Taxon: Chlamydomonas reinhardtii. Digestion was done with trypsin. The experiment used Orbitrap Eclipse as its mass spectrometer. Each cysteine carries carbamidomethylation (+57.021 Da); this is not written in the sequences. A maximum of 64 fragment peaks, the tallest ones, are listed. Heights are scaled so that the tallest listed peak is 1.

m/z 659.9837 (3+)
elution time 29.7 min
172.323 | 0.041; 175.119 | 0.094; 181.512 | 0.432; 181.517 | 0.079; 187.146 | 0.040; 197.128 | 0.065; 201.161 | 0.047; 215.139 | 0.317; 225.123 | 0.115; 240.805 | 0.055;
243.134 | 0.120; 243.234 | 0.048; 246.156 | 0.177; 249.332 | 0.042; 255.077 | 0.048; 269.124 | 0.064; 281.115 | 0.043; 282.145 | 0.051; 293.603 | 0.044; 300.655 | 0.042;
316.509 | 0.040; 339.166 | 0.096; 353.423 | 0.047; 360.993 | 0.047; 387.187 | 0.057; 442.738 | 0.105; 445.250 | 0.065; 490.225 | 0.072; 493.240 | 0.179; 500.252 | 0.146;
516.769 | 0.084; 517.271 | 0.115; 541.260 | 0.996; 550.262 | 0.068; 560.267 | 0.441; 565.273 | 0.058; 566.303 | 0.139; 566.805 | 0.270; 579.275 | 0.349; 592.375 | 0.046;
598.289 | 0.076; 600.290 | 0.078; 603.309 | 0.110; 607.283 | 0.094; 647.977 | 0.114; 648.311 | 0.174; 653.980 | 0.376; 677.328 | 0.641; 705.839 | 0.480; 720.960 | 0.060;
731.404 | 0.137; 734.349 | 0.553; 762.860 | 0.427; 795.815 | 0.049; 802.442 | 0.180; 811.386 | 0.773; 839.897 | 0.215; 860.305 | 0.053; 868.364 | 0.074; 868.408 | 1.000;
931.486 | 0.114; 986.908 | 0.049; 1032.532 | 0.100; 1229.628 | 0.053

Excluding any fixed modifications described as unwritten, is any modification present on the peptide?
No, there is none to report.

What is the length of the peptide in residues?
Peptide length = 22 residues.

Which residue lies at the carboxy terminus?
R, that is, arginine.

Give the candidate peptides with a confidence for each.
ELGGPGGGPGAEDRGPEAAAGR
Probability correct: 99%
Next best: n/a

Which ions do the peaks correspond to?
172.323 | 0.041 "?"; 175.119 | 0.094 "y1"; 181.512 | 0.432 "?"; 181.517 | 0.079 "?"; 187.146 | 0.040 "?"; 197.128 | 0.065 "?"; 201.161 | 0.047 "?"; 215.139 | 0.317 "a2"; 225.123 | 0.115 "b2-H2O"; 240.805 | 0.055 "?";
243.134 | 0.120 "b2"; 243.234 | 0.048 "?"; 246.156 | 0.177 "?"; 249.332 | 0.042 "?"; 255.077 | 0.048 "?"; 269.124 | 0.064 "int. GGPG"; 281.115 | 0.043 "?"; 282.145 | 0.051 "b3-H2O"; 293.603 | 0.044 "?"; 300.655 | 0.042 "?";
316.509 | 0.040 "?"; 339.166 | 0.096 "b4-H2O"; 353.423 | 0.047 "?"; 360.993 | 0.047 "?"; 387.187 | 0.057 "?"; 442.738 | 0.105 "y9++"; 445.250 | 0.065 "y5"; 490.225 | 0.072 "?"; 493.240 | 0.179 "b6-H2O"; 500.252 | 0.146 "y10++";
516.769 | 0.084 "?"; 517.271 | 0.115 "?"; 541.260 | 0.996 "?"; 550.262 | 0.068 "b7-H2O"; 560.267 | 0.441 "y19+++"; 565.273 | 0.058 "?"; 566.303 | 0.139 "?"; 566.805 | 0.270 "?"; 579.275 | 0.349 "y20+++"; 592.375 | 0.046 "?";
598.289 | 0.076 "?"; 600.290 | 0.078 "y12++"; 603.309 | 0.110 "?"; 607.283 | 0.094 "b8-H2O"; 647.977 | 0.114 "?"; 648.311 | 0.174 "?"; 653.980 | 0.376 "prec-H2O+++"; 677.328 | 0.641 "y14++"; 705.839 | 0.480 "y15++"; 720.960 | 0.060 "?";
731.404 | 0.137 "?"; 734.349 | 0.553 "y16++"; 762.860 | 0.427 "y17++"; 795.815 | 0.049 "?"; 802.442 | 0.180 "?"; 811.386 | 0.773 "y18++"; 839.897 | 0.215 "y19++"; 860.305 | 0.053 "?"; 868.364 | 0.074 "?"; 868.408 | 1.000 "y20++";
931.486 | 0.114 "?"; 986.908 | 0.049 "?"; 1032.532 | 0.100 "?"; 1229.628 | 0.053 "?"